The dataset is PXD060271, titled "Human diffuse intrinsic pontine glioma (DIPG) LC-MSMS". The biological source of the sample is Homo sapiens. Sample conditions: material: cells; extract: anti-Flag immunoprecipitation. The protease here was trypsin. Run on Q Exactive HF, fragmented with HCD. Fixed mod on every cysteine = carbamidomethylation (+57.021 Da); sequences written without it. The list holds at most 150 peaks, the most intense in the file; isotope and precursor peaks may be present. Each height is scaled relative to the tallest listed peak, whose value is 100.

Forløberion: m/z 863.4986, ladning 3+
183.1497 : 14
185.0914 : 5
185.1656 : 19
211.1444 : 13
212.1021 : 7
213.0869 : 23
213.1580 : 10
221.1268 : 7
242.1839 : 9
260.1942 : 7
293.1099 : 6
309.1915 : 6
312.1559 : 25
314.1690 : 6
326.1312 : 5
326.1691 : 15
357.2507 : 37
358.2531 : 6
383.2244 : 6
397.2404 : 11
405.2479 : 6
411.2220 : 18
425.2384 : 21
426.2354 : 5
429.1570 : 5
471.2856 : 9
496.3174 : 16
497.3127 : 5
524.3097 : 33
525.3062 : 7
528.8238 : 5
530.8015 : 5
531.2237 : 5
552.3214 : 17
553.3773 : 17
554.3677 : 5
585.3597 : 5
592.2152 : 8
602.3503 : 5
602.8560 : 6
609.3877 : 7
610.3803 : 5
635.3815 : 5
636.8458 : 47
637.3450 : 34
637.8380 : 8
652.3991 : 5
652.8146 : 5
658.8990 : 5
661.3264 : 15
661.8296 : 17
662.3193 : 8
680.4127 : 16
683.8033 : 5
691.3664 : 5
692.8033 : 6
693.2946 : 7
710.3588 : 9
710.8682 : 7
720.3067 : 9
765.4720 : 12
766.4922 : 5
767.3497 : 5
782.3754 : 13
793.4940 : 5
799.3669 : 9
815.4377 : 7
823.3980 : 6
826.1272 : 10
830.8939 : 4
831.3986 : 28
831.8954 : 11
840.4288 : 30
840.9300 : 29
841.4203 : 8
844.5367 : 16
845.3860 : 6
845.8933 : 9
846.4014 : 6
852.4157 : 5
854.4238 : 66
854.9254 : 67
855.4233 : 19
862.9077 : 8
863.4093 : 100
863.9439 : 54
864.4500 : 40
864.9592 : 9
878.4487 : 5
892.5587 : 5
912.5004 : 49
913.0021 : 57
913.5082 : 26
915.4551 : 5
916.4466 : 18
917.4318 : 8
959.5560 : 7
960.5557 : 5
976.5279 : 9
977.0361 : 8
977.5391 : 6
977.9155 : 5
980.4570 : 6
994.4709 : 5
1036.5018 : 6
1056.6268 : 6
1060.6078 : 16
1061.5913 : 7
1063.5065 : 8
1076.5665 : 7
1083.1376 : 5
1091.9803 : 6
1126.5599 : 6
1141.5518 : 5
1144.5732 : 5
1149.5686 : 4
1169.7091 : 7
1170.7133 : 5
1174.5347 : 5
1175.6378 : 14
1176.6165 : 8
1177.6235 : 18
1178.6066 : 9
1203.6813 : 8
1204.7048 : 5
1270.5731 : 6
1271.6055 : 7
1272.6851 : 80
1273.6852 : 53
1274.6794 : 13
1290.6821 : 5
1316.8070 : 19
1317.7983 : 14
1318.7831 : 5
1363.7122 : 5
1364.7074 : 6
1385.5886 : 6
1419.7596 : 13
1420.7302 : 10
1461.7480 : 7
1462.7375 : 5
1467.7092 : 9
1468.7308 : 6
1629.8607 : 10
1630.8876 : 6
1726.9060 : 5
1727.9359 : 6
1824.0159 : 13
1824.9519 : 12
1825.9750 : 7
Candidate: LPDVVLKPPPLFPDTDYKPVPLK
Match probability: 99%
PTMs: none; Calculated mass: 2587.4665 Da; Error: +2.9 ppm; Matched intensity: 43%; Backbone bonds with an ion: 16 of 22; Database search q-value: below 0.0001
Labelled peaks: a2 183.1497, internal PD-CO 185.0914, internal VL-CO 185.1656, b2 211.1444, internal PD 213.0869, internal VL 213.1580, y2-H2O 242.1839, y2 260.1942, internal PDV 312.1559, internal DVV 314.1690, b3 326.1691, y3 357.2507, y3 isotope 358.2531, internal PPPL 405.2479, internal PDVV 411.2220, b4 425.2384, b9-H2O++ 471.2856, b5 524.3097, b10++ 528.8238, y9++ 530.8015, internal PPPLF 552.3214, y5 553.3773, b11++ 585.3597, y11++ 636.8458, y11++ isotope 637.3450, internal PDVVLK 652.3991, b12++ 658.8990, b7 765.4720, y14++ 815.4377, y7 844.5367, y16++ 912.5004, y16++ isotope 913.0021, y16++ 2nd isotope 913.5082, y8 959.5560, y8 isotope 960.5557, b10 1056.6268, y9 1060.6078, b11 1169.7091, b11 isotope 1170.7133, y10 1175.6378, y11 1272.6851, y11 isotope 1273.6852, y11 2nd isotope 1274.6794, b12 1316.8070, y12 1419.7596, y14 1629.8607, b16-NH3 1727.9359, y16 1824.0159